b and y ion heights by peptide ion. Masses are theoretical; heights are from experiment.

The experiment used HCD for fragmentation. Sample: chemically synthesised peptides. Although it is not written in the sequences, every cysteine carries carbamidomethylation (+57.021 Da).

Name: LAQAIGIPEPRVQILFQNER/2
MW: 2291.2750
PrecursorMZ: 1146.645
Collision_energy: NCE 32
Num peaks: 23
175.119 1 y1
313.187 1 b3
384.224 1 b4
497.308 1 b5
546.263 1 y4
554.330 1 b6
667.414 1 b7
693.331 1 y5
700.394 6 y11++
806.416 1 y6
813.442 1 y13++
869.984 1 y14++
893.509 1 b9
898.494 1 y15++
955.036 1 y16++
990.555 1 y17++
990.562 1 b10
1146.627 100 y9
1146.663 100 b11
1399.781 1 y11
1625.876 1 y13
1747.026 1 b16
1875.085 1 b17

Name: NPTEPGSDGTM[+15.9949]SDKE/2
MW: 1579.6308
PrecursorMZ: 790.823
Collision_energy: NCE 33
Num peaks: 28
148.060 2 y1
212.103 71 b2
276.155 15 y2
313.151 25 b3
391.182 5 y3
442.193 30 b4
478.214 10 y4
493.193 1 y9++
521.703 1 y10++
539.246 1 b5
570.230 53 y11++
596.267 1 b6
625.250 6 y5
634.751 1 y12++
683.299 1 b7
685.275 2 y13++
726.297 3 y6
733.801 11 y14++
783.319 21 y7
798.326 1 b8
898.346 8 y8
956.396 1 b10
985.378 6 y9
1042.399 9 y10
1103.431 3 b11
1139.452 100 y11
1268.495 8 y12
1369.542 5 y13

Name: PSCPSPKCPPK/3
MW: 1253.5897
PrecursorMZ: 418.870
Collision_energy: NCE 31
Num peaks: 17
147.113 57 y1
185.092 28 b2
244.166 47 y2
341.218 92 y3
345.123 38 b3
363.702 40 y6++
407.218 36 y7++
455.744 72 y8++
457.697 71 b8++
501.249 73 y4
506.223 21 b9++
529.208 29 b5
535.760 34 y9++
579.276 100 y10++
726.397 73 y6
813.429 25 y7
910.482 64 y8

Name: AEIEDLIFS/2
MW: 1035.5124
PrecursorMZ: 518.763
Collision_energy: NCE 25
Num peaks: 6
106.050 46 y1
201.087 20 b2
253.118 100 y2
558.241 21 b5
671.325 85 b6
784.409 47 b7